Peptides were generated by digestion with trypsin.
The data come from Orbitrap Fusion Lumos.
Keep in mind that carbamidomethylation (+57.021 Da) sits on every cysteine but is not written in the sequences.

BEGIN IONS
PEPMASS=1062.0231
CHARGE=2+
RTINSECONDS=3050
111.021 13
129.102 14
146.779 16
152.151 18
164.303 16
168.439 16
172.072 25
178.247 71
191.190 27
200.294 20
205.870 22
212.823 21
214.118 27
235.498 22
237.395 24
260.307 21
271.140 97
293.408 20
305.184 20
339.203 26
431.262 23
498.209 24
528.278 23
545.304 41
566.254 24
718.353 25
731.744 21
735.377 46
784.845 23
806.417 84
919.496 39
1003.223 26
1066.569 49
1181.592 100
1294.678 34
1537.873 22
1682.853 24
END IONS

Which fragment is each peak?
  1181.592 y_10
  271.140 b_3
  806.417 y_7
  1066.569 y_9
  735.377 y_6
  545.304 y_5
  919.496 y_8
  1294.678 y_11
  214.118 b_2
  172.072 int NG
  718.353 y_6-NH3
  528.278 y_5-NH3
  431.262 y_4
  129.102 y_1-H2O

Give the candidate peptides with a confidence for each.
VNGLNDTDIDFIAW(kyn)NNVAK (confidence 90%)